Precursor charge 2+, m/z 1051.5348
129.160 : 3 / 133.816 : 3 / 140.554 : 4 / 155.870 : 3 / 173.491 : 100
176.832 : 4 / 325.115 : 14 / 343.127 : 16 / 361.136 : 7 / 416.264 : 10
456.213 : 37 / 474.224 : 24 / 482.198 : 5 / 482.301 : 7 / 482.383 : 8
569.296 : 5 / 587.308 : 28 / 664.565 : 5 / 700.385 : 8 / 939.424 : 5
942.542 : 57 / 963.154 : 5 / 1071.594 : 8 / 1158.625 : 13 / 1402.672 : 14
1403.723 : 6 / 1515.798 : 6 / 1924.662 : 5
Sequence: (fo)-ASSSILIDESEPTTNIQIR 35%
Measured neutral mass: 2101.055 Da
Ion assignments:
m/z 343.13: b4-H2O+
m/z 361.14: b4+
m/z 416.26: y3+
m/z 456.21: b5-H2O+
m/z 474.22: b5+
m/z 569.30: b6-H2O+
m/z 587.31: b6+
m/z 700.39: b7+
m/z 942.54: y8+
m/z 1071.59: y9+
m/z 1158.63: y10+
m/z 1402.67: y12+
m/z 1515.80: y13+

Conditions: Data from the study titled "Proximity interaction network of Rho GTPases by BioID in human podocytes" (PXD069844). Taxon: Homo sapiens. Proteins were digested with trypsin. Mass spectrometer used: Orbitrap Fusion.